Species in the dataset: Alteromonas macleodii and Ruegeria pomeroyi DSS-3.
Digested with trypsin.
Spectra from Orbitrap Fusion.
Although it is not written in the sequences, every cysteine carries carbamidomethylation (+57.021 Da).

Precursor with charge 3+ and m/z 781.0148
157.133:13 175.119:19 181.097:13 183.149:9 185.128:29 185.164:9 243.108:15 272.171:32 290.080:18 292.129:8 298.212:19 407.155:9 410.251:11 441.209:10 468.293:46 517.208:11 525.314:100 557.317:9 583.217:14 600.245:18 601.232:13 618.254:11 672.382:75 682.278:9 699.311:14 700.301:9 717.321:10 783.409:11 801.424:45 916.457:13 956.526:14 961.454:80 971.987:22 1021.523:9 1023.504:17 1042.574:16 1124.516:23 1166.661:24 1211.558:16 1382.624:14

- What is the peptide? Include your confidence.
  VGDNMTVNQGNSYCEFGPVRP
Reliability: very strong

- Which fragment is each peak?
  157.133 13 n/a
175.119 19 n/a
181.097 13 n/a
183.149 9 n/a
185.128 29 n/a
185.164 9 n/a
243.108 15 internal NQ
272.171 32 y2
290.080 18 internal CE
292.129 8 n/a
298.212 19 n/a
407.155 9 n/a
410.251 11 internal GPVR
441.209 10 n/a
468.293 46 y4
517.208 11 b5
525.314 100 y5
557.317 9 n/a
583.217 14 n/a
600.245 18 b6-18
601.232 13 b6-17
618.254 11 b6
672.382 75 y6
682.278 9 n/a
699.311 14 b7-18
700.301 9 b7-17
717.321 10 b7
783.409 11 y7-18
801.424 45 y7
916.457 13 n/a
956.526 14 n/a
961.454 80 y8
971.987 22 n/a
1021.523 9 n/a
1023.504 17 n/a
1042.574 16 n/a
1124.516 23 y9
1166.661 24 n/a
1211.558 16 y10
1382.624 14 y12

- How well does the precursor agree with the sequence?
  By calculation the m/z is 781.0160, which means an error of -1.6 ppm.

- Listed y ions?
  y2, y4, y5, y6, y7, y8, y9, y10 and y12.

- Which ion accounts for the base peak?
  Peak at m/z 525.314, assigned y5: the last 5 residues (GPVRP), charge 1+.